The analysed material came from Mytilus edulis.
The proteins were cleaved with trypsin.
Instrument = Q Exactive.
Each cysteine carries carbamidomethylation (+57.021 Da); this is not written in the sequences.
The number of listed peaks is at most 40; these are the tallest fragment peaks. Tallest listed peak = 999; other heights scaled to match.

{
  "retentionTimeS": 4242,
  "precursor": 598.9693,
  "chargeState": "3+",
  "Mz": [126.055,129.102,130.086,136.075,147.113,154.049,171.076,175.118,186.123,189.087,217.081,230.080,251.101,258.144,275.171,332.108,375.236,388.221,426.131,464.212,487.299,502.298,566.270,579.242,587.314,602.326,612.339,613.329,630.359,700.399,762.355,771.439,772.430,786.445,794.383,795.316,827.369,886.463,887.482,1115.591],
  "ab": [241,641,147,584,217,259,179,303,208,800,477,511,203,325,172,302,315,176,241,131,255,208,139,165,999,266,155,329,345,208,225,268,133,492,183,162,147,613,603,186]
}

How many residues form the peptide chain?
Length: 16 residues.

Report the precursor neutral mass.
Neutral mass: 1793.886 Da; formula: (m/z − 1.00728) × 3.

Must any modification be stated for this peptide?
Nope.

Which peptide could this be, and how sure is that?
SEDYGKDLTGVQNLQK (very strong, 99%)

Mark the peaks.
147.113 -> y1+ +K, 275.171 -> y2+ +Q, 502.298 -> y4+ +NL, 630.359 -> y5+ +Q, 786.445 -> y7+ +GV, 887.482 -> y8+ +T, 1115.591 -> y10+ +DL, 217.081 -> b2+ +SE, 332.108 -> b3+ +D, 795.316 -> b7+, 129.102 -> y1-H2O+, 130.086 -> y1-NH3+, 258.144 -> y2-NH3+, 613.329 -> y5-NH3+, 189.087 -> a2+, 186.123 -> internal-GK, 464.212 -> internal-DYGK, 136.075 -> immonium Y